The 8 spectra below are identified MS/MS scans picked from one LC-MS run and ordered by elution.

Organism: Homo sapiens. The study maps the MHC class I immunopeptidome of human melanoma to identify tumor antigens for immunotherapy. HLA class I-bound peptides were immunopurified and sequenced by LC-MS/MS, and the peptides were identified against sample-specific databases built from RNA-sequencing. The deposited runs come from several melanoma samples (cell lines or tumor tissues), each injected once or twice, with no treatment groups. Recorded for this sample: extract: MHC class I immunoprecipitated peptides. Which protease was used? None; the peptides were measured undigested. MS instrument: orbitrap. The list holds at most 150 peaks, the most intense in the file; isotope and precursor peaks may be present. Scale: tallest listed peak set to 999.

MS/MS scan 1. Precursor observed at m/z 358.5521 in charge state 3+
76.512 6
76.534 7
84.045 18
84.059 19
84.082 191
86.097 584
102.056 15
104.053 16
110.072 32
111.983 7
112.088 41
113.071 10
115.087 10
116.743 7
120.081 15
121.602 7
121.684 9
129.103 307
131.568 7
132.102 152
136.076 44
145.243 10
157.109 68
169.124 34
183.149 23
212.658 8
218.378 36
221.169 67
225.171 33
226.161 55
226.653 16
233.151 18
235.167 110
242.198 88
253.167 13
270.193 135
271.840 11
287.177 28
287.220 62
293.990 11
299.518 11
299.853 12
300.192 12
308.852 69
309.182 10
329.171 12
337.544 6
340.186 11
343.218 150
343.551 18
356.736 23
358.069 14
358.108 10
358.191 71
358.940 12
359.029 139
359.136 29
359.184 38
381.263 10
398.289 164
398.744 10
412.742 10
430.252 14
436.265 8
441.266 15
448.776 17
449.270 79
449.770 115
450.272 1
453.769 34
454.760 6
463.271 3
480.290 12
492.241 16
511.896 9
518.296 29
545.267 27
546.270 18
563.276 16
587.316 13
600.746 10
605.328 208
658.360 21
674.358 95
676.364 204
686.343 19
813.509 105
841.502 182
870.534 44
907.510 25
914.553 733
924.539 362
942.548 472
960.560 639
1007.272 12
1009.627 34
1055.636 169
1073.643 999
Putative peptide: RLKASRETI
Confidence: 99%
Other possibilities: -
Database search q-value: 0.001
Order not shown by the fragments: R1-L2
Annotated peaks: 84.045 = immonium E-H2O | 84.082 = immonium K-NH3 | 86.097 = immonium L/I | 102.056 = immonium E | 112.088 = immonium R-NH3 | 132.102 = y1 | 226.161 = b4-H2O++ | 226.653 = b4-NH3++ | 233.151 = y2 | 235.167 = b4++ | 242.198 = a2 | 253.167 = b2-NH3 | 270.193 = b2 | 356.736 = b6++ | 381.263 = b3-NH3 | 398.289 = b3 | 412.742 = b7-NH3++ | 463.271 = b8-NH3++ | 518.296 = y4 | 587.316 = y5-H2O | 605.328 = y5 | 658.360 = y6-H2O | 676.364 = y6 | 813.509 = a7 | 841.502 = b7 | 914.553 = a8 | 924.539 = b8-H2O | 942.548 = b8 | 1073.643 = p

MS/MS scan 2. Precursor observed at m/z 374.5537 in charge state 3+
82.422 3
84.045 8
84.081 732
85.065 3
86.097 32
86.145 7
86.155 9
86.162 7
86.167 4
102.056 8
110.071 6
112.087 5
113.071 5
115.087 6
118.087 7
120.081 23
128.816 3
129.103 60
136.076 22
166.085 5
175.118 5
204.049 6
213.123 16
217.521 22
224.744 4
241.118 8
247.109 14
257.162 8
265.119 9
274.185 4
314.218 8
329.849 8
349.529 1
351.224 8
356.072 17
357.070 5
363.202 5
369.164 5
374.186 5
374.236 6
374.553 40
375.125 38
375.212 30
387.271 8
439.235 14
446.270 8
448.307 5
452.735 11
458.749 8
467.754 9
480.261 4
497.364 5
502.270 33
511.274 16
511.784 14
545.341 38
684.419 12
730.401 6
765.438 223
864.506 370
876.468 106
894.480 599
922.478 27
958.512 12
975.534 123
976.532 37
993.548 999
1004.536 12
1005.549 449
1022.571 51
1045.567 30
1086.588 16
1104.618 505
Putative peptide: KEYRGTLRV
Confidence: 90%
Other possibilities: -
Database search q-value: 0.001
Order not shown by the fragments: G5-T6
Annotated peaks: 84.045 = immonium E-H2O | 84.081 = immonium K-NH3 | 86.097 = immonium L/I | 102.056 = immonium E | 112.087 = immonium R-NH3 | 118.087 = y1 | 136.076 = immonium Y | 241.118 = b2-NH3 | 257.162 = y2-NH3 | 274.185 = y2 | 351.224 = y6++ | 374.553 = p+++ | 387.271 = y3 | 545.341 = y5 | 684.419 = y6-NH3 | 864.506 = y7 | 975.534 = y8-H2O | 976.532 = y8-H2O isotope | 993.548 = y8

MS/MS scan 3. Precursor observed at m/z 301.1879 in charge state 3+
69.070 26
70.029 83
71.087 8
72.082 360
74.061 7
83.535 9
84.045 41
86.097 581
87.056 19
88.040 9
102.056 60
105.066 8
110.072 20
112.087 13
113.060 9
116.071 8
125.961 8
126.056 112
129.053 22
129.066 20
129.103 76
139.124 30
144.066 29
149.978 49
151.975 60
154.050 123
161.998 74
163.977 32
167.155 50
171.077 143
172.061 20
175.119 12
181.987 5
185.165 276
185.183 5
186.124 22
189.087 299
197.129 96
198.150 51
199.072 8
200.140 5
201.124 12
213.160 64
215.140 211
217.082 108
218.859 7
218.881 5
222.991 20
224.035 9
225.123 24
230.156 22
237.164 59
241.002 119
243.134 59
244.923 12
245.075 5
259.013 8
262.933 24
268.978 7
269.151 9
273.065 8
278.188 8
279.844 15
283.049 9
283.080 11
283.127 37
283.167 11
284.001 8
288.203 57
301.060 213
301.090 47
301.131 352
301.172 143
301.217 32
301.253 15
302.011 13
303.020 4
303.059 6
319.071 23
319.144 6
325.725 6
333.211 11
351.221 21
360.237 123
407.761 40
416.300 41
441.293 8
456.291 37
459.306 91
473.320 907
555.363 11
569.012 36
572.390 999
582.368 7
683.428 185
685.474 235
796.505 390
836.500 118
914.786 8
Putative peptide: SEIVGKRI
Confidence: 99%
Other possibilities: -
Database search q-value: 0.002
Order not shown by the fragments: R7-I8
Annotated peaks: 72.082 = immonium V | 84.045 = immonium E-H2O | 86.097 = immonium L/I | 102.056 = immonium E | 112.087 = immonium R-NH3 | 185.165 = int(IV-CO) | 186.124 = int(GK) | 189.087 = a2 | 199.072 = b2-H2O | 200.140 = y3-NH3++ | 213.160 = int(IV) | 215.140 = int(EI-CO) | 217.082 = b2 | 225.123 = int(EI-H2O) | 237.164 = y4++ | 243.134 = int(EI) | 278.188 = y5-NH3++ | 288.203 = y2 | 407.761 = y7++ | 416.300 = y3 | 441.293 = int(VGKR) | 456.291 = y4-NH3 | 473.320 = y4 | 555.363 = y5-NH3 | 572.390 = y5 | 685.474 = y6 | 796.505 = y7-H2O

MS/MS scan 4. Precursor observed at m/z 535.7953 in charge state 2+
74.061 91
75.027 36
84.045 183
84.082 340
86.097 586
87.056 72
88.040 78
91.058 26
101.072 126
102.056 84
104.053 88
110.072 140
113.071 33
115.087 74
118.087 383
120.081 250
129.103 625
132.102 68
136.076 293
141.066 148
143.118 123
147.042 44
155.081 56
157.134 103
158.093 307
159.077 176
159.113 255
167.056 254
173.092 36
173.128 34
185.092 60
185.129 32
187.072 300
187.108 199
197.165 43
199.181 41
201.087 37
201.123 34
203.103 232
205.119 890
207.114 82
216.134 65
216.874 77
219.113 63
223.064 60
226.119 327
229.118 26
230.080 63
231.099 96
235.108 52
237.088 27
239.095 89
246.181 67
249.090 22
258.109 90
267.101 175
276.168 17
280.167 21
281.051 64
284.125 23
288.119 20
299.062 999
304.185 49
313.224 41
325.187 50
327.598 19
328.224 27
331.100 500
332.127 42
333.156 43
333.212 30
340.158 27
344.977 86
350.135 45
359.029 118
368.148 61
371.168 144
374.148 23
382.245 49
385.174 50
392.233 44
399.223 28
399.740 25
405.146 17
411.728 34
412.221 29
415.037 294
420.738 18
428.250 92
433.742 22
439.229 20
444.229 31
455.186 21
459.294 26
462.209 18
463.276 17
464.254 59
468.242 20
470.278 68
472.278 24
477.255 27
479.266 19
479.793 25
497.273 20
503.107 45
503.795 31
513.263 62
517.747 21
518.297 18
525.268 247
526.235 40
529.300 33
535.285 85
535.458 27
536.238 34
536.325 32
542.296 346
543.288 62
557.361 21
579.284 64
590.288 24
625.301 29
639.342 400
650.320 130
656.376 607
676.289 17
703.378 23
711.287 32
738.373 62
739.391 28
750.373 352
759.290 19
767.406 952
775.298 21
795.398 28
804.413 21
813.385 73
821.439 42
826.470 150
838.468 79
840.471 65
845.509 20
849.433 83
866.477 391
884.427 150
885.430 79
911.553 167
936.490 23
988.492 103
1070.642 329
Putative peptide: KLADNPQVSV
Confidence: 99%
Other possibilities: -
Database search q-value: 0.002
Order not shown by the fragments: K1-A3
Annotated peaks: 84.045 = immonium Q-NH3 | 84.082 = immonium K-NH3 | 86.097 = immonium L/I | 87.056 = immonium N | 88.040 = immonium D | 101.072 = immonium Q | 118.087 = y1 | 187.108 = y2-H2O | 205.119 = y2 | 304.185 = y3 | 313.224 = b3 | 325.187 = int(PQV) | 412.221 = int(PQVS) | 428.250 = b4 | 433.742 = b8++ | 439.229 = int(NPQV) | 477.255 = b9++ | 525.268 = b5-NH3 | 529.300 = y5 | 542.296 = b5 | 639.342 = b6 | 750.373 = b7-NH3 | 767.406 = b7 | 866.477 = b8 | 936.490 = b9-NH3
Apparently also in the isolation window: NAFKEITTM[Oxidation] (2+, m/z 535.77): 267.101 = y2 | 333.156 = b3 | 368.148 = y3 | 703.378 = b6 | 738.373 = y6

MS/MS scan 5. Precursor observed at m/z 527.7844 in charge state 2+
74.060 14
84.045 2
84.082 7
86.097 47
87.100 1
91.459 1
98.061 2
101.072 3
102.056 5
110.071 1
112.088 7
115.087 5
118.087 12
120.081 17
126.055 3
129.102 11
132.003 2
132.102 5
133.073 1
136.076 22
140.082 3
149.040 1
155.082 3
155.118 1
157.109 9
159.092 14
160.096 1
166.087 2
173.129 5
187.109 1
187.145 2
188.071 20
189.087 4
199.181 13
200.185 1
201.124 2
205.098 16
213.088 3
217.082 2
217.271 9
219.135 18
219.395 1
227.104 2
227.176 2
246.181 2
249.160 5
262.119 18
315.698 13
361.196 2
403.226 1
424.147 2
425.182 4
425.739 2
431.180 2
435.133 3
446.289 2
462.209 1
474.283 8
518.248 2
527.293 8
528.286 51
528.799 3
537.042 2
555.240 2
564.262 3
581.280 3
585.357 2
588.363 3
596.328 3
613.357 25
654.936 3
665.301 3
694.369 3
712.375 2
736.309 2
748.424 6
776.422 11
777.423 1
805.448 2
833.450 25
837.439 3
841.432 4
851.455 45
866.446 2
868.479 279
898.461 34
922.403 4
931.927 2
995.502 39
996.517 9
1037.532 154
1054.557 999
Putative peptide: RGFIRYGW
Confidence: 90%
Other possibilities: -
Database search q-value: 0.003
Order not shown by the fragments: none
Annotated peaks: 86.097 = immonium L/I | 87.100 = immonium L/I isotope | 112.088 = immonium R-NH3 | 120.081 = immonium F | 136.076 = immonium Y | 159.092 = immonium W | 160.096 = immonium W isotope | 205.098 = y1 | 262.119 = y2 | 315.698 = b5++ | 361.196 = b3 | 425.182 = y3 | 425.739 = b7++ | 446.289 = a4 | 474.283 = b4 | 564.262 = y4-NH3 | 581.280 = y4 | 613.357 = b5-NH3 | 694.369 = y5 | 776.422 = b6-NH3 | 777.423 = b6-NH3 isotope | 833.450 = b7-NH3 | 841.432 = y6 | 898.461 = y7 | 1054.557 = p

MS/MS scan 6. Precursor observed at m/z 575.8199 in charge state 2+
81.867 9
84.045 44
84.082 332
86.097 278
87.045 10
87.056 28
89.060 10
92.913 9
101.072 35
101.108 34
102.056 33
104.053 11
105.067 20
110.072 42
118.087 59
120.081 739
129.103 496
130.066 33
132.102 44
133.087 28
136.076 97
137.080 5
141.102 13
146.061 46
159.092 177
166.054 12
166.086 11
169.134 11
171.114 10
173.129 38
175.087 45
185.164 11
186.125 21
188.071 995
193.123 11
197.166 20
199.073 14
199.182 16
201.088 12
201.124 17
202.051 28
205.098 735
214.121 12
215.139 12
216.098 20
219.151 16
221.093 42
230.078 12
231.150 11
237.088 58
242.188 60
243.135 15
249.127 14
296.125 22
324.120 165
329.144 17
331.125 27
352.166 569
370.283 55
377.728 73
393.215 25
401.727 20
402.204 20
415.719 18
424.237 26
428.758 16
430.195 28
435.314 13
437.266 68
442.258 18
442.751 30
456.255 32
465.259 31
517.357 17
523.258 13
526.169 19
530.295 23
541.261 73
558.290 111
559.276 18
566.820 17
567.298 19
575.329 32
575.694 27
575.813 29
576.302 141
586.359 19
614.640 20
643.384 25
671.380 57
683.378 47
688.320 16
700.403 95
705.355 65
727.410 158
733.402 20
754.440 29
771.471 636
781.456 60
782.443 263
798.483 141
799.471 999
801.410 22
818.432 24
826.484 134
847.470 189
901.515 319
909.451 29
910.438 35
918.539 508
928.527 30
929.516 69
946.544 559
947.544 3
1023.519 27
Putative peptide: KLKTDNVFW
Confidence: 99%
Other possibilities: -
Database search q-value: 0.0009
Order not shown by the fragments: K1-L2, T4-D5
Annotated peaks: 84.082 = immonium K-NH3 | 86.097 = immonium L/I | 87.056 = immonium N | 101.108 = a1 | 120.081 = immonium F | 159.092 = immonium W | 186.125 = int(NV-CO) | 205.098 = y1 | 214.121 = int(NV) | 230.078 = int(DN) | 242.188 = b2 | 329.144 = int(DNV) | 331.125 = int(TDN) | 352.166 = y2 | 370.283 = b3 | 430.195 = int(TDNV) | 465.259 = b8-NH3++ | 586.359 = b5 | 683.378 = b6-NH3 | 700.403 = b6 | 771.471 = a7 | 781.456 = b7-H2O | 782.443 = b7-NH3 | 799.471 = b7 | 909.451 = y7 | 918.539 = a8 | 928.527 = b8-H2O | 929.516 = b8-NH3 | 946.544 = b8 | 947.544 = b8 isotope

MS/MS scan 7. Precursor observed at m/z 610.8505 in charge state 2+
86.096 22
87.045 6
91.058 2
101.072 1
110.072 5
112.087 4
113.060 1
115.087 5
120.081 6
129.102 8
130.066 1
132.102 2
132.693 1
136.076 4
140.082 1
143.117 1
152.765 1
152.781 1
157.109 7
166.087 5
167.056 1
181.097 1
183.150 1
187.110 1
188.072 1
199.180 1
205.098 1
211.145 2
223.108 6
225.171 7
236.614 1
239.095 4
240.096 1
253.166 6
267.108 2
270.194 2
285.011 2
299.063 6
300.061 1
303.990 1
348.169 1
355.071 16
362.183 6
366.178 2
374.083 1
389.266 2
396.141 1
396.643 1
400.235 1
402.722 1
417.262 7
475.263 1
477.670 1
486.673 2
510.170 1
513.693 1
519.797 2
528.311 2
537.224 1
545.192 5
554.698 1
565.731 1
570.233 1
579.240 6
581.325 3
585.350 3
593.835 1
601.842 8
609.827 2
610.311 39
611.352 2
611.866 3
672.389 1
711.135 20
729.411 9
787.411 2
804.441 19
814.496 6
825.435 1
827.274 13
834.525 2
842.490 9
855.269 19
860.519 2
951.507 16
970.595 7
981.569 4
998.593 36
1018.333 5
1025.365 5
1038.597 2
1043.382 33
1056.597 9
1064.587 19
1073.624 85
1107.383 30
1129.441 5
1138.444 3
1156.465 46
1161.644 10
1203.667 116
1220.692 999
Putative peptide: RLFPASGLRGF
Confidence: 90%
Other possibilities: -
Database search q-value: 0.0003
Order not shown by the fragments: P4-A5
Annotated peaks: 86.096 = immonium L/I | 112.087 = immonium R-NH3 | 120.081 = immonium F | 166.087 = y1 | 205.098 = y2-H2O | 223.108 = y2 | 253.166 = b2-NH3 | 270.194 = b2 | 362.183 = y3-NH3 | 389.266 = a3 | 400.235 = b3-NH3 | 402.722 = y8++ | 417.262 = b3 | 475.263 = y4-NH3 | 519.797 = b10-NH3++ | 528.311 = b10++ | 585.350 = b5 | 601.842 = p-H2O++ | 672.389 = b6 | 729.411 = b7 | 787.411 = y8-NH3 | 804.441 = y8 | 814.496 = a8 | 842.490 = b8 | 951.507 = y9 | 970.595 = a9 | 981.569 = b9-NH3 | 998.593 = b9 | 1038.597 = b10-NH3 | 1064.587 = y10 | 1220.692 = p

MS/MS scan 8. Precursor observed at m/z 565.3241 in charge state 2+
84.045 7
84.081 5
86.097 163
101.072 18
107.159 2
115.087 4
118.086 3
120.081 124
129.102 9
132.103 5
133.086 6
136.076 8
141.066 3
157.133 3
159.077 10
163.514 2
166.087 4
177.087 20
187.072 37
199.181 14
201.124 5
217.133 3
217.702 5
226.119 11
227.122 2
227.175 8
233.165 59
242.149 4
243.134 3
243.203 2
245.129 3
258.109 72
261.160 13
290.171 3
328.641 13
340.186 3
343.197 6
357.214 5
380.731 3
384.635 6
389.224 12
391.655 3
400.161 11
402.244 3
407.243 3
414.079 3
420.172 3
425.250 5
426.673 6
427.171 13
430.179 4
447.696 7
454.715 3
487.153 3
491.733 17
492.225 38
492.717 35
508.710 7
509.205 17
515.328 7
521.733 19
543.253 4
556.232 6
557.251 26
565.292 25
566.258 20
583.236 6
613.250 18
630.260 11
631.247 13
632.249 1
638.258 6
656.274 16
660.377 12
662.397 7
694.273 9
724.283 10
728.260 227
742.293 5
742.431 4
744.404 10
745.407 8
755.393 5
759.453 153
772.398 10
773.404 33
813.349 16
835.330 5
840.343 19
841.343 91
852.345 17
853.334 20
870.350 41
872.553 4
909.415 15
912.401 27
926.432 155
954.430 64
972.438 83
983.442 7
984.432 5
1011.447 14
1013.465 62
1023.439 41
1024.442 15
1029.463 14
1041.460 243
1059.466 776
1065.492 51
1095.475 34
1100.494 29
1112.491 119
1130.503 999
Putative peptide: GEALPFIQRV
Confidence: 85%
Other possibilities: -
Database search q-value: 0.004
Order not shown by the fragments: G1-E2, Q8-R9
Annotated peaks: 84.045 = immonium E-H2O | 86.097 = immonium L/I | 101.072 = immonium Q | 118.086 = y1 | 120.081 = immonium F | 159.077 = a2 | 187.072 = b2 | 258.109 = b3 | 402.244 = y3 | 515.328 = y4 | 662.397 = y5 | 742.431 = y6-NH3 | 759.453 = y6